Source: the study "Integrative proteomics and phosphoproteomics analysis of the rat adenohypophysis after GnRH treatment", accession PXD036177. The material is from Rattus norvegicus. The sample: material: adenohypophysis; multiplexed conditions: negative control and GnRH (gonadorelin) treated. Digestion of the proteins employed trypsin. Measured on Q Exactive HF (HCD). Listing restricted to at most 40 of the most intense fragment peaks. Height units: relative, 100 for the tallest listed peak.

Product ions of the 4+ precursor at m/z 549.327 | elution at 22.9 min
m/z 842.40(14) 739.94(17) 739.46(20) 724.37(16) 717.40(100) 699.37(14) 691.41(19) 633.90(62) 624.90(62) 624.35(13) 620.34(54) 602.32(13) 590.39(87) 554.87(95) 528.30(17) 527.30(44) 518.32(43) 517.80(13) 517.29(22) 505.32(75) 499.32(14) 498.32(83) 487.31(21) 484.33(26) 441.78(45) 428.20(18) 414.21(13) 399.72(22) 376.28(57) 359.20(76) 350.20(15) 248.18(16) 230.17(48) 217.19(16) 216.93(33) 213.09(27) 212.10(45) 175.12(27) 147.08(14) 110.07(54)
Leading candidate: [+229.1629]-K[+229.1629]HSAILASPNPDEK[+229.1629] (high)
Mods: a TMT 6/10/11-plex tag on the N-terminus, a TMT 6/10/11-plex tag on K1 and a TMT 6/10/11-plex tag on K14
Calculated mass: 2193.2726 Da
Bond coverage: 9 of 13
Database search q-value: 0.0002
Measured neutral mass: 2193.279 Da
Stretches of unproven order: K1-A4, P9-N10
Explained peaks:
m/z 110.07: Imm-H
m/z 212.10: int. PN
m/z 213.09: int. PD
m/z 230.17: whole tag
m/z 350.20: y4-H2O++
m/z 359.20: y4++
m/z 376.28: y1
m/z 441.78: b4++
m/z 487.31: y2-H2O
m/z 498.32: b5++
m/z 505.32: y2
m/z 554.87: b6++
m/z 590.39: b7++
m/z 620.34: y3
m/z 624.90: b8-H2O++
m/z 633.90: b8++
m/z 717.40: y4
m/z 739.46: b10++